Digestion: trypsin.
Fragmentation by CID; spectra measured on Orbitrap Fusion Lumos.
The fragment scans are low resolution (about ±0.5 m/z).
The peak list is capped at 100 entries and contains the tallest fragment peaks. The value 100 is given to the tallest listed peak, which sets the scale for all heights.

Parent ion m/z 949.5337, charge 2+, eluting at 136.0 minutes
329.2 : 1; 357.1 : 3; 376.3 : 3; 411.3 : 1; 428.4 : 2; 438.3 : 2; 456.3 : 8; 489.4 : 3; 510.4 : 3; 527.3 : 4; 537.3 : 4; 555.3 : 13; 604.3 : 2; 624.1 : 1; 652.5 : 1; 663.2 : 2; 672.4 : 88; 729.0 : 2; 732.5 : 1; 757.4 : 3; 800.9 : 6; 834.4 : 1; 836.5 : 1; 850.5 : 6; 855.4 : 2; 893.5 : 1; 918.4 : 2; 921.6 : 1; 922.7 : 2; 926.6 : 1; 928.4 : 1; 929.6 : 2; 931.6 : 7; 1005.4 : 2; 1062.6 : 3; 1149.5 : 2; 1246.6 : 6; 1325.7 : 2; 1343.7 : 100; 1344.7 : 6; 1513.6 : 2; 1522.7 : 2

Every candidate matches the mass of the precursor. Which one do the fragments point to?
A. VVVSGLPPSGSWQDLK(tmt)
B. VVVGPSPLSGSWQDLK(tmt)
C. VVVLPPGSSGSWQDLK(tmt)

Option A: VVVSGLPPSGSWQDLK(tmt). Count the b and y ions that match: 22 for A, 13 for B and 14 for C.

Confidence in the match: 99%
Ions assigned: 357.1: a4 | 376.3: y1 | 489.4: y2 | 527.3: a6 | 537.3: b6-H2O | 555.3: b6 | 604.3: y3 | 672.4: y10^2 | 729.0: y11^2 | 757.4: y12^2 | 800.9: y13^2 | 836.5: b9 | 850.5: y14^2 | 893.5: b10 | 918.4: y5 | 1005.4: y6 | 1062.6: y7 | 1246.6: y9 | 1325.7: y10-H2O | 1343.7: y10 | 1344.7: y10+i | 1522.7: b15